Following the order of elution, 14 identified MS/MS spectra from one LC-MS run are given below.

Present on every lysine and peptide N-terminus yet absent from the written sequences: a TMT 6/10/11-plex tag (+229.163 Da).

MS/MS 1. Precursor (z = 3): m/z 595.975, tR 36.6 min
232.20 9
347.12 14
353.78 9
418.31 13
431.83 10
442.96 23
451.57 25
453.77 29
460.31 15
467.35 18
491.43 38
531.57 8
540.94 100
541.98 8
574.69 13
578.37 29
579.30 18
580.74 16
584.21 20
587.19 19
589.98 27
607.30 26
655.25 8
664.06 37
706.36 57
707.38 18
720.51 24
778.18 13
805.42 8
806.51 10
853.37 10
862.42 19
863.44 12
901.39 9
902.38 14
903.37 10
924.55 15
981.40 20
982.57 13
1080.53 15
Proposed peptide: FYDPTAGVVM(ox)LDGR (firm)
Intensity explained: 68%
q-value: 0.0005
Protein's organism: Homo sapiens
Order taken from the database: F1-D3, P4-T5
Fragment ions: y2 = 232.20, y3 = 347.12, y4 = 460.31, y5 = 607.30, y6 = 706.36, y6^2 = 353.78, y7 = 805.42, y8 = 862.42, y8^2 = 431.83, y9^2 = 467.35, b3 = 655.25, b5 = 853.37, b6 = 924.55, b7 = 981.40, b7^2 = 491.43, b8 = 1080.53, b8^2 = 540.94, b10^2 = 664.06, b11^2 = 720.51, b12^2 = 778.18, b13^2 = 806.51, parent-H2O^3 = 589.98, y6 iso1 = 707.38, y8 iso1 = 863.44, b7 iso1 = 982.57

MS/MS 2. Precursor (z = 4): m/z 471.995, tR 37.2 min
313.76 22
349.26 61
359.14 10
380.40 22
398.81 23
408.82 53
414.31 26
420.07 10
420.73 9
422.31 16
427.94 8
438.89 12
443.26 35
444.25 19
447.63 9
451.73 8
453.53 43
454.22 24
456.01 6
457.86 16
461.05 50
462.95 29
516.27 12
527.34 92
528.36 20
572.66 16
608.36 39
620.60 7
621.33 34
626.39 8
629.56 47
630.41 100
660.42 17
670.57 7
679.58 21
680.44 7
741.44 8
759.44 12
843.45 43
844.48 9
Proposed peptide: ASALGLGDGEEEAPPSR (good)
Intensity explained: 20%
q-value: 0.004
Protein's organism: Homo sapiens
Order taken from the database: A1-G5, L6-E12, A13-P14, P15-R17
Fragment ions: y3 = 359.14, y5 = 527.34, b5 = 629.56, y8^2 or b8^2 = 457.86, y11^2 or b4 = 572.66, y5 iso1 = 528.36

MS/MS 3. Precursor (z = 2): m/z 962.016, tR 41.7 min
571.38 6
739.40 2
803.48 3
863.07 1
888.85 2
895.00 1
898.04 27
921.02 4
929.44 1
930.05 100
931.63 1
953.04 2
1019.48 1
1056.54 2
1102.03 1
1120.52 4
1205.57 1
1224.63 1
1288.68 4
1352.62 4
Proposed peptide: LLDM(ox)GETDLM(ox)LAALR (good)
Intensity explained: 9%
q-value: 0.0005
Protein's organism: Homo sapiens
Order taken from the database: L1-D3, M4-D8, L9-R15
Fragment ions: y7 = 803.48, b3 = 571.38, b8 = 1120.52, parent-H2O^2 = 953.04

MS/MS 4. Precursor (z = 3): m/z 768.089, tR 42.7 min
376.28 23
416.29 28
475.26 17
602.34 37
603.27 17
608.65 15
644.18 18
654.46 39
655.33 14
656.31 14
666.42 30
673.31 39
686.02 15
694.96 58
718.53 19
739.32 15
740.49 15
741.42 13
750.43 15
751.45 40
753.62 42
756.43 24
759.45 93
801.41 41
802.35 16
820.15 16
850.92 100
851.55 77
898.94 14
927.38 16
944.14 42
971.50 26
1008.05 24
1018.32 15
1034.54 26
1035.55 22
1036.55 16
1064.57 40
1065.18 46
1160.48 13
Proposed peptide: VVLLSQEM(ox)DAGLQAWQLR (good)
Intensity explained: 50%
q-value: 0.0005
Protein's organism: Homo sapiens
Order taken from the database: V1-L4, S5-A10
Fragment ions: y3 = 416.29, y4 = 602.34, y5 = 673.31, y6 = 801.41, y8 = 971.50, b4 = 654.46, b10^2 = 666.42, b11^2 = 694.96, b12^2 = 751.45, b14^2 = 850.92, b15^2 = 944.14, b16^2 = 1008.05, b17^2 = 1064.57, b11-H2O^2 = 686.02, y4 iso1 = 603.27, y6 iso1 = 802.35

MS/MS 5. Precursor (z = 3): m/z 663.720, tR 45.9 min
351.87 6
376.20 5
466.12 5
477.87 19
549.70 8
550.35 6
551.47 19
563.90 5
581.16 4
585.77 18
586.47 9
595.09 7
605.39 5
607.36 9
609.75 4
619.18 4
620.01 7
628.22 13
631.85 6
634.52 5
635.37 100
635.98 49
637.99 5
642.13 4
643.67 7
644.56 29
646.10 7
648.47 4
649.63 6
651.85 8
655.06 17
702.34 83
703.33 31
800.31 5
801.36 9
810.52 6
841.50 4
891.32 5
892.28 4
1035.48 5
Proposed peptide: ELQQLLFSVPPGYLR (good)
Intensity explained: 61%
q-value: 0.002
Protein's organism: Homo sapiens
Order taken from the database: E1-L5, P11-R15
Fragment ions: y5 = 605.39, y6 = 702.34, y6^2 = 351.87, y7 = 801.36, y9 = 1035.48, b5 = 841.50, b6^2 = 477.87, b7^2 = 551.47, b8^2 = 595.09, b9^2 = 644.56, b8-H2O^2 = 585.77, b9-H2O^2 = 635.37, y6 iso1 = 703.33

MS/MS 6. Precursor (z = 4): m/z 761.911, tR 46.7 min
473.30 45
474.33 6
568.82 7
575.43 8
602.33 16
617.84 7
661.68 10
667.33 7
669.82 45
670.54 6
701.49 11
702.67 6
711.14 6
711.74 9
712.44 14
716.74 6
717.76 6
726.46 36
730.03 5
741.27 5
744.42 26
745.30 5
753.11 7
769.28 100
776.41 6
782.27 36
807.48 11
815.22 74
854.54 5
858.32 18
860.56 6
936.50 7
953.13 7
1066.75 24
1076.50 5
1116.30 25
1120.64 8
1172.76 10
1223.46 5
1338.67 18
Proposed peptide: LEQLFEM(ox)ADQYQYQVVLVEPK (good)
Intensity explained: 26%
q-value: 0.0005
Protein's organism: Homo sapiens
Order taken from the database: L1-Q3, L4-F5, E6-Y11, Q12-Y13, Q14-V15, P20-K21
Fragment ions: y2 = 473.30, y3 = 602.33, y4 = 701.49, y18^2 = 1223.46, b5 = 860.56, b11^2 = 807.48, b13^2 = 953.13, b15^2 = 1066.75, b16^2 = 1116.30, b17^2 = 1172.76, y2 iso1 = 474.33, y4 iso1 = 702.67

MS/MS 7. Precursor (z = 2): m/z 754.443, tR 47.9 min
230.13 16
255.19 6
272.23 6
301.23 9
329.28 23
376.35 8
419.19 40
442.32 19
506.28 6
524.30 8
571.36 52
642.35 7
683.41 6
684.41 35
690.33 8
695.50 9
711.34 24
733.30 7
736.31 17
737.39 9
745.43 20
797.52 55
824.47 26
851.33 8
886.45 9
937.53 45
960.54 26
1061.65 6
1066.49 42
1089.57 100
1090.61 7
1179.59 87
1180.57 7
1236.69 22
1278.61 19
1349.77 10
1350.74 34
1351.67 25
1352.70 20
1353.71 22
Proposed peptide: VLEILYEFPR (firm)
Intensity explained: 73%
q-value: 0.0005
Protein's organism: Homo sapiens
Order taken from the database: P9-R10
Fragment ions: y2 = 272.23, y3 = 419.19, y5 = 711.34, y6 = 824.47, y7 = 937.53, y8 = 1066.49, y9 = 1179.59, b1 = 329.28, b2 = 442.32, b3 = 571.36, b4 = 684.41, b5 = 797.52, b6 = 960.54, b7 = 1089.57, b8 = 1236.69, y2-NH3 = 255.19, a1 = 301.23, a7 = 1061.65, parent-H2O^2 = 745.43, b7 iso1 = 1090.61, y9 iso1 = 1180.57

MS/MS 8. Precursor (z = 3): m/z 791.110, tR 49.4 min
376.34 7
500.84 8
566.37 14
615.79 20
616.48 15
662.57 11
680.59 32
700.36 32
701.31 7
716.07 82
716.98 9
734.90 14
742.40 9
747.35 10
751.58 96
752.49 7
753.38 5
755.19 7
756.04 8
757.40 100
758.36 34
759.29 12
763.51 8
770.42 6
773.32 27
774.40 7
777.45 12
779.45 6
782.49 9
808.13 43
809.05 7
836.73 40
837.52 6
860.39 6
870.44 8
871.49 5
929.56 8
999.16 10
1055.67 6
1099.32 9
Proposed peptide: AM(ox)EAVLTGLVEAALGPEVLSR (good)
Intensity explained: 74%
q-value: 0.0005
Protein's organism: Homo sapiens
Order taken from the database: A1-V5, T7-L9, P16-V18
Fragment ions: y6 = 700.36, y7 = 757.40, y8 = 870.44, b5 = 747.35, b6 = 860.39, b9^2 = 566.37, b10^2 = 615.79, b11^2 = 680.59, b12^2 = 716.07, b13^2 = 751.58, b14^2 = 808.13, b15^2 = 836.73, b18^2 = 999.16, b19^2 = 1055.67, b20^2 = 1099.32, b13-H2O^2 = 742.40, y6 iso1 = 701.31, y7 iso1 = 758.36, y8 iso1 = 871.49

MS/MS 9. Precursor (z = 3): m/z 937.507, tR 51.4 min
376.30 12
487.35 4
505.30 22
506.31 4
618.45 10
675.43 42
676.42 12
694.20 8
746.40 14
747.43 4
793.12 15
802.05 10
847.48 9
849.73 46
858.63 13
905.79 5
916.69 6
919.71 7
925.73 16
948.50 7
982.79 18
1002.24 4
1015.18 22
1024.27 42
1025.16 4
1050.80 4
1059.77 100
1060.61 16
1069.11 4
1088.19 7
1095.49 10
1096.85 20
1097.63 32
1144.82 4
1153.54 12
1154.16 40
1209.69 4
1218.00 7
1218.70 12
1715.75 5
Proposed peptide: VYFFTQEELDTLFTTAGLEK (firm)
Intensity explained: 71%
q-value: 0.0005
Order taken from the database: V1-T11
Fragment ions: y1 = 376.30, y2 = 505.30, y3 = 618.45, y4 = 675.43, y5 = 746.40, y6 = 847.48, y7 = 948.50, y8 = 1095.49, b11^2 = 802.05, b12 = 1715.75, b12^2 = 858.63, b14^2 = 982.79, b17^2 = 1096.85, b18^2 = 1153.54, b19^2 = 1218.00, y2-H2O = 487.35, b11-H2O^2 = 793.12, b12-H2O^2 = 849.73, b15-H2O^2 = 1024.27, b16-H2O^2 = 1059.77, b17-H2O^2 = 1088.19, b18-H2O^2 = 1144.82, y2 iso1 = 506.31, y4 iso1 = 676.42, y5 iso1 = 747.43

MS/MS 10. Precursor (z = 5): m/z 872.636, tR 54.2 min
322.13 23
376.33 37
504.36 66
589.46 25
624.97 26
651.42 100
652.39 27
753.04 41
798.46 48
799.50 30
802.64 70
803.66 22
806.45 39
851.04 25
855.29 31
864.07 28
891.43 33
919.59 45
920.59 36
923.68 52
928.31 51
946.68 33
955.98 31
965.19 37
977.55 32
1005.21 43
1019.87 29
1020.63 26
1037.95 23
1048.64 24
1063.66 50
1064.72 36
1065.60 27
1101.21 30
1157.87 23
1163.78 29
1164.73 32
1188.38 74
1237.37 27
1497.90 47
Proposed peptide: FWNELEEAQQVELYAELQAM(ox)NFEELNFFFQK (good)
Intensity explained: 33%
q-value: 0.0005
Protein's organism: Homo sapiens
Order taken from the database: F1-E4, Q9-L17, Q18-F27
Fragment ions: y1 = 376.33, y2 = 504.36, y3 = 651.42, y4 = 798.46, y14^2 = 1019.87, b4 = 806.45, b5 = 919.59, b6 = 1048.64, b7^2 = 589.46, b8^2 = 624.97, y3 iso1 = 652.39, y4 iso1 = 799.50

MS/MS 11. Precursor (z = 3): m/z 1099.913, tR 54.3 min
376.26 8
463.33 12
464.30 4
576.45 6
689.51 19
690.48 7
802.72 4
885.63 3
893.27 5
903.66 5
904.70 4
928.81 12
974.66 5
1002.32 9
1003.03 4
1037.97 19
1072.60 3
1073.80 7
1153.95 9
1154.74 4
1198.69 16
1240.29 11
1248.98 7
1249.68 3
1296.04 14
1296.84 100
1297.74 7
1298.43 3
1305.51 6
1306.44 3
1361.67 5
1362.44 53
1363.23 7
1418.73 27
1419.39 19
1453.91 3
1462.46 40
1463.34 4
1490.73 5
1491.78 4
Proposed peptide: VDLTQVM(ox)DDEVFM(ox)AFASYATIILSK (good)
Intensity explained: 30%
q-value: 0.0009
Protein's organism: Homo sapiens
Order taken from the database: V1-V11, F12-A14, S17-Y18
Fragment ions: y1 = 376.26, y2 = 463.33, y3 = 576.45, y4 = 689.51, y5 = 802.72, y6 = 903.66, y7 = 974.66, b11 = 1490.73, b14^2 = 928.81, b15^2 = 1002.32, b16^2 = 1037.97, b22^2 = 1361.67, b18-H2O^2 or b18-NH3^2 = 1153.95, b21-H2O^2 or y10 = 1296.04, y2 iso1 = 464.30, y4 iso1 = 690.48, b11 iso1 = 1491.78

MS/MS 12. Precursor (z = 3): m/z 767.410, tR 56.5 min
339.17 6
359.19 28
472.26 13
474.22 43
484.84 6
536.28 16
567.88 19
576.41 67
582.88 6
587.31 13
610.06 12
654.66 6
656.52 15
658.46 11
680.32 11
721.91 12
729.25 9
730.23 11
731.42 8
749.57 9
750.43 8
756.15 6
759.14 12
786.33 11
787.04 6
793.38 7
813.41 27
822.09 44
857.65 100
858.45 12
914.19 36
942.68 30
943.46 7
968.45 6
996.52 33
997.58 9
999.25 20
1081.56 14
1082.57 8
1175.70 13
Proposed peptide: GYFEELITM(ox)LEAALGLER (good)
Intensity explained: 56%
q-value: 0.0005
Protein's organism: Homo sapiens
Order taken from the database: G1-L6, T8-L10, E17-R18
Fragment ions: y4 = 474.22, y5 = 587.31, y6 = 658.46, y8 = 858.45, b6 = 968.45, b6^2 = 484.84, b7 = 1081.56, b10^2 = 721.91, b11^2 = 786.33, b12^2 = 822.09, b13^2 = 857.65, b14^2 = 914.19, b15^2 = 942.68, b16^2 = 999.25, b9-H2O^2 = 656.52, b12-H2O^2 or b12-NH3^2 = 813.41, b7 iso1 = 1082.57

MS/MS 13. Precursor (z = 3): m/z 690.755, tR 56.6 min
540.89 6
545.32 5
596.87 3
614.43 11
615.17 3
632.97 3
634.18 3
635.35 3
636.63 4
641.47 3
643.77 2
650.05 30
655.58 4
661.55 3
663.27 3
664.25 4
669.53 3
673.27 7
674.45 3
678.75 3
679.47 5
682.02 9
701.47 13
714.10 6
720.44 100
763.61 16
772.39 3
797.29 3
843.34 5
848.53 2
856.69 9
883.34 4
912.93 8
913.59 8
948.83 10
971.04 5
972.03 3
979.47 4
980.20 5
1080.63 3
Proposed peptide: NLILNLGLFAAGVWLAR (good)
Intensity explained: 35%
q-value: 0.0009
Protein's organism: Homo sapiens
Order taken from the database: N1-L8, G12-V13
Fragment ions: y4 = 545.32, y6 = 701.47, y7 = 772.39, y8 = 843.34, b8 = 1080.63, b9^2 = 614.43, b10^2 = 650.05, b13^2 = 763.61, b14^2 = 856.69, b15^2 = 912.93, b16^2 = 948.83

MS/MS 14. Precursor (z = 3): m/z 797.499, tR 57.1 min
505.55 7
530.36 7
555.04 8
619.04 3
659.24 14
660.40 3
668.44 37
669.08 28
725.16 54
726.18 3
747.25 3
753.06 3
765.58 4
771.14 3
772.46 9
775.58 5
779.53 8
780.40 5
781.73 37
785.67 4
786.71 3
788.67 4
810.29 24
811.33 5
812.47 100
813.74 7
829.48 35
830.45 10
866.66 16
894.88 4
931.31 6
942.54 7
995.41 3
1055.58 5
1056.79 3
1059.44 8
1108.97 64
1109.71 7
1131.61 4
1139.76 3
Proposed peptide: LLILQQAVQVILGLEQQVR (good)
Intensity explained: 75%
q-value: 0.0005
Protein's organism: Homo sapiens
Order taken from the database: L1-Q9, Q16-V18
Fragment ions: y4 = 530.36, y5 = 659.24, y6 = 772.46, y7 = 829.48, y8 = 942.54, y9 = 1055.58, b9^2 = 619.04, b10^2 = 668.44, b11^2 = 725.16, b12^2 = 781.73, b13^2 = 810.29, b14^2 = 866.66, b18^2 = 1108.97, y7-NH3 = 812.47, y5 iso1 = 660.40, y7 iso1 = 830.45

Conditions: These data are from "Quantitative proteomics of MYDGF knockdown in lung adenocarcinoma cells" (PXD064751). The sample was prepared from Homo sapiens. Digestion was done with trypsin. Peptides were fragmented with CID and the spectra were recorded on Orbitrap Fusion Lumos. Fragment tolerance: 0.5 m/z.